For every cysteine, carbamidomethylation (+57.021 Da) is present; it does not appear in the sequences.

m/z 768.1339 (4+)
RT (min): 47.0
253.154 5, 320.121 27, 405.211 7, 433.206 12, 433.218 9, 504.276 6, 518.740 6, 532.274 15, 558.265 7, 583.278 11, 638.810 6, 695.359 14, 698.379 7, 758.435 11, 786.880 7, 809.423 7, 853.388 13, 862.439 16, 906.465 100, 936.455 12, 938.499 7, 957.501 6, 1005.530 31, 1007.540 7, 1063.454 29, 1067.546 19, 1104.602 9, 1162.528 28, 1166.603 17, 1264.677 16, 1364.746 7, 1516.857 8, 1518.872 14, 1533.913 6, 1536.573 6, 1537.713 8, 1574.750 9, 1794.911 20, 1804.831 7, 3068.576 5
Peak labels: 938.50 y8; 1067.55 y9 +E; 1166.60 y10 +V; 1364.75 y12 +VV; 862.44 y17^2; 1794.91 y18 +A; 1063.45 b9; 1162.53 b10 +V; 853.39 b17^2; 1804.83 b18 +V; 320.12 int(DGF)
Candidate: TYDAHRDGFVIAGGGGMVVVEELEHALAR
Confidence: 0.90
PTMs: none
Elemental formula: C134H209N39O42S
Calculated mass: 3068.5138 Da
Error: -2.4 ppm
Bonds covered: 9 of 28
Species: Escherichia coli
Measured neutral mass: 3068.506 Da
Order taken from the database: T1-F9, G13-M17, E22-R29

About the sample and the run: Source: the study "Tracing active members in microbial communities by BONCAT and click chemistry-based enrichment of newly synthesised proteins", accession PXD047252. The study's record names Saccharomyces cerevisiae and Escherichia coli str. K-12 substr. W3110. Recorded for this sample: extract: newly synthesised protein eluate (amino acid-blocked streptavidin beads). Proteins were proteolysed with trypsin. MS/MS acquired on Bruker Daltonics timsTOF series.